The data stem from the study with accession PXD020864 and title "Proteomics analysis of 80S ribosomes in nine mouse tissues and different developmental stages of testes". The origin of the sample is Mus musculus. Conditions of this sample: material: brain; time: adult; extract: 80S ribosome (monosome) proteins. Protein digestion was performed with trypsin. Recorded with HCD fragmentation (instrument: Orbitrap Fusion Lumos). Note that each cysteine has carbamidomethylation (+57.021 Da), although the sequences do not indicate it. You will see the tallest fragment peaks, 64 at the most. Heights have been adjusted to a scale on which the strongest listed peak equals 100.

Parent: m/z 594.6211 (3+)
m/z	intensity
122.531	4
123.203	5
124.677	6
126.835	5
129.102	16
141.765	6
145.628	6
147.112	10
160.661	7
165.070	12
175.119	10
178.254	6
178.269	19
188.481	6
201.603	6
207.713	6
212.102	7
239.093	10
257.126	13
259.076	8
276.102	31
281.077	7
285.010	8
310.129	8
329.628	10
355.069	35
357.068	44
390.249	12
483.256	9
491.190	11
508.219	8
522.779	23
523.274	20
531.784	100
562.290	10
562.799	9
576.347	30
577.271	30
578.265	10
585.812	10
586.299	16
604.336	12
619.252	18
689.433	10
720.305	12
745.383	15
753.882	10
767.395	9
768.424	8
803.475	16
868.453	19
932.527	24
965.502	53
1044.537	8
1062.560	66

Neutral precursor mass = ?
1780.841 Da, where the mass equals 3 times (m/z − 1.00728).

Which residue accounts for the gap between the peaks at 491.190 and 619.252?
Subtraction gives 128.062, which matches the residue mass of glutamine (Q) (128.059).

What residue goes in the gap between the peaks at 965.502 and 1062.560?
The peaks are 97.058 apart, matching proline (P) with residue mass 97.053.

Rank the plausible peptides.
M[Oxidation]QTNQTPPTYNKTNK [confident]

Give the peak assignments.
129.102 y1-H2O, 147.112 y1, 212.102 b2-CH4SO, 259.076 b2-NH3, 276.102 b2, 483.256 y8²⁺, 491.190 b4, 522.779 y9-H2O²⁺, 523.274 y9-NH3²⁺, 531.784 y9²⁺, 604.336 y5, 619.252 b5, 720.305 b6, 753.882 y13²⁺, 767.395 y6, 868.453 y7, 965.502 y8, 1044.537 y9-H2O, 1062.560 y9

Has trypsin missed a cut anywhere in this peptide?
The count is 1, after K12.

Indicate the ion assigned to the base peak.
The peak at m/z 531.784 is the ion y9²⁺, which here means the last 9 residues (PPTYNKTNK), charge 2+.

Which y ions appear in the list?
y1, y5, y6, y7, y8, y9 and y13.

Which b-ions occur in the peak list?
b2, b4, b5 and b6.